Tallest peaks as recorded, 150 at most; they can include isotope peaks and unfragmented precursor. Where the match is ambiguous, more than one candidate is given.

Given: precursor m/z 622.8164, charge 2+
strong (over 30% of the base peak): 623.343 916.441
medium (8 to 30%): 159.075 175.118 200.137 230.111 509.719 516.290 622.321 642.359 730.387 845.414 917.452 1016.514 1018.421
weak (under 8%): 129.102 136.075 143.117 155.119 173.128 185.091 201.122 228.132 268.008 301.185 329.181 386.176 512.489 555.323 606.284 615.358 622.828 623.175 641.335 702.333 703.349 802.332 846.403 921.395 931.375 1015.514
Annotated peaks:
175.118	y1 +R
516.290	y5
615.358	y6 +V
730.387	y7 +D
845.414	y8 +D
916.441	y9 +A
1015.514	y10 +V
159.075	b2 +TG
230.111	b3 +A
329.181	b4 +V
301.185	a4
228.132	int GAV
917.452	y9 isotope
Proposed peptide: TGAVADDVAAQAR
Estimated confidence: 99%
Modifications: none
Theoretical neutral mass: 1243.6157 Da
Explained intensity: 36%
Bond coverage: 8 of 12
Measured neutral mass: 1243.618 Da
Stretches of unproven order: T1-G2, A9-A12

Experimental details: Digestion enzyme: trypsin. The instrument in this experiment was Orbitrap Exploris 480; ions were fragmented by HCD.